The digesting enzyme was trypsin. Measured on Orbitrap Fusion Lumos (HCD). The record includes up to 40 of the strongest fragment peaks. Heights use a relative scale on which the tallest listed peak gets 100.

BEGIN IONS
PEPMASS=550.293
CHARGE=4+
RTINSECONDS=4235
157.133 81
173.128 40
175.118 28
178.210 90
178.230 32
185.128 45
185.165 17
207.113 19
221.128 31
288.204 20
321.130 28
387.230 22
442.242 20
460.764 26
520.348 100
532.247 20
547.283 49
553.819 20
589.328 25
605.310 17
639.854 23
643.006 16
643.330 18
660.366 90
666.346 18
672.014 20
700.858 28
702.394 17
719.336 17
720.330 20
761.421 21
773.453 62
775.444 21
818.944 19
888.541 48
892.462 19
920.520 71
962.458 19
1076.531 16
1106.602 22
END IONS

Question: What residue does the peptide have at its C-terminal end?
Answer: R, arginine.

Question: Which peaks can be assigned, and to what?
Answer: 175.118 (y1 +R), 547.283 (y4 +EKD), 660.366 (y5 +L), 773.453 (y6 +L), 387.230 (y6++), 920.520 (y7 +F), 460.764 (y7++), 1106.602 (y9 +SV), 553.819 (y9++), 589.328 (y10++ +A), 639.854 (y11++ +T), 643.006 (y16+++), 672.014 (y17+++ +S), 185.128 (b2 +LA), 643.330 (y5-NH3), 157.133 (a2)

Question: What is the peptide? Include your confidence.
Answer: LASGSFDK[+114.0429]TASVFLLEKDR (very strong, 99%)

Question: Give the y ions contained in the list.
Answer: y1, y4, y5, y6, y7, y9, y10, y11, y16 and y17.

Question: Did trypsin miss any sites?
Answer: 1, after K17.